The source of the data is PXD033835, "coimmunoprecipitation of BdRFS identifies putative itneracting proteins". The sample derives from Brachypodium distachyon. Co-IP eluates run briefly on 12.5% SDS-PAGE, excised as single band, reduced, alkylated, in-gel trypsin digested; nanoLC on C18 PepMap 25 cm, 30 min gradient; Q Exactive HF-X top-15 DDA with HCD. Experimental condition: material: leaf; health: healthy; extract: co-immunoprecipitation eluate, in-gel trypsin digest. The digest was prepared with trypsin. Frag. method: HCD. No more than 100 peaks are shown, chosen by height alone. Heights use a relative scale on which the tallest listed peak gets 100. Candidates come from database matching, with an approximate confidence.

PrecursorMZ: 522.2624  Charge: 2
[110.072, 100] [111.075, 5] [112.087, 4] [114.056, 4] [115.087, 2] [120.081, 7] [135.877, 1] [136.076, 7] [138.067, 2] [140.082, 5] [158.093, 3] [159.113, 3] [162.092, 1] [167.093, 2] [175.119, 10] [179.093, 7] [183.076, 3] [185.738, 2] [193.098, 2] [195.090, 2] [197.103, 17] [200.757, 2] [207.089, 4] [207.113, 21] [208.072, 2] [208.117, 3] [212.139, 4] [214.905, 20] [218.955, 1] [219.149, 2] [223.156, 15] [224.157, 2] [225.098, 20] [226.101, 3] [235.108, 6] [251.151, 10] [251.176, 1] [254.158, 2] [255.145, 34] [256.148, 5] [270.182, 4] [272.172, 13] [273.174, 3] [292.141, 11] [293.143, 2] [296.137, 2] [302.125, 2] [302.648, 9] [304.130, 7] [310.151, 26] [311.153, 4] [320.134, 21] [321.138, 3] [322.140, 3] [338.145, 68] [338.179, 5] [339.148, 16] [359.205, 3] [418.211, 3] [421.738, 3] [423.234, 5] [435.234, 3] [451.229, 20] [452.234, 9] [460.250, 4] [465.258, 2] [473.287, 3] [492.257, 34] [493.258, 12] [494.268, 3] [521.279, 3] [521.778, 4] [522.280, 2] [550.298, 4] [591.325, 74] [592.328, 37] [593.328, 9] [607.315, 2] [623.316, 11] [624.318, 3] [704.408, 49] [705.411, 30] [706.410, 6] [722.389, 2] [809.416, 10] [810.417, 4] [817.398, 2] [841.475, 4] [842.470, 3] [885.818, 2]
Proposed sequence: SFSVYTPSR
Match probability: 0.85
Chemical formula: C47H70N12O15
Share of listed intensity explained: 12%
Residues whose order the peaks leave open: S1-F2, P7-S8
Assigned peaks: 175.119: y1, 359.205: y3, 460.250: y4, 623.316: y5, 722.389: y6, 809.416: y7, 235.108: b2, 322.140: b3, 158.093: y1-NH3, 304.130: b3-H2O, 207.113: a2, 112.087: imm(R-NH3), 120.081: imm(F), 136.076: imm(Y), 208.117: a2 isotope, 624.318: y5 isotope, 810.417: y7 isotope